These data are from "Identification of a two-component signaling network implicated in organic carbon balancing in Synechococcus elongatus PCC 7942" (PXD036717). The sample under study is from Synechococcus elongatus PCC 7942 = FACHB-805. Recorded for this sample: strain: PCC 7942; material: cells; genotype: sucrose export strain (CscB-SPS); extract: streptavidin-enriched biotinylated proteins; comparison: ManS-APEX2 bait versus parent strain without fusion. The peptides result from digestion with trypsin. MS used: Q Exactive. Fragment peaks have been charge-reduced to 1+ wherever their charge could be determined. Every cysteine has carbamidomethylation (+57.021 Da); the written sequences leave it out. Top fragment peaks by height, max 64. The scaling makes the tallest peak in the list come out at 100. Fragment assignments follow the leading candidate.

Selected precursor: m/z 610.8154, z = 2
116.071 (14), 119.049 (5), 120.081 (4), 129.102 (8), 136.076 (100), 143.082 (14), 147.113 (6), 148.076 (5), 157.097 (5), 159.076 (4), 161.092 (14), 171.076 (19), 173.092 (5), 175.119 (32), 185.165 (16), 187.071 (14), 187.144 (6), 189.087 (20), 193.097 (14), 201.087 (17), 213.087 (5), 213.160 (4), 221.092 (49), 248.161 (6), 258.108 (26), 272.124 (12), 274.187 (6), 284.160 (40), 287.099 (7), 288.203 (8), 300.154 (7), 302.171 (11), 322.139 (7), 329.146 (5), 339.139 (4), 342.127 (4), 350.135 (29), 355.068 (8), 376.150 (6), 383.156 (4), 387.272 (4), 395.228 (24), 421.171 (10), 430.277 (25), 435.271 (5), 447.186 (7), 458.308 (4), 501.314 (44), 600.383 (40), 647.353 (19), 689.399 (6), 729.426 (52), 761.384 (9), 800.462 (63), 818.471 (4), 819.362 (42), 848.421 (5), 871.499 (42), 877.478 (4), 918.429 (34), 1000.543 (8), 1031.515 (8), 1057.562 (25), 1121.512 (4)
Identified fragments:
- int. GV-CO, 129.102
- imm Y, 136.076
- int. AA, 143.082
- int. GV, 157.097
- int. GE-CO, 159.076
- int. EA-CO, 173.092
- y1, 175.119
- int. GE, 187.071
- a2, 193.097
- int. EA, 201.087
- b2, 221.092
- int. GEA, 258.108
- int. EAA, 272.124
- y2, 274.187
- int. AEV, 300.154
- a3, 322.139
- int. GEAA, 329.146
- b3, 350.135
- b4, 421.171
- y4, 430.277
- y5, 501.314
- y6, 600.383
- y7, 729.426
- y8, 800.462
- y9, 871.499
- y10, 1000.543
- y11, 1057.562
Shortlist:
  YGEAAEVAGVVR | confident
Modifications: none
Explained intensity: 62%
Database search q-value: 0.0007
Protein's organism: Synechococcus elongatus
Order not shown by the fragments: G9-V10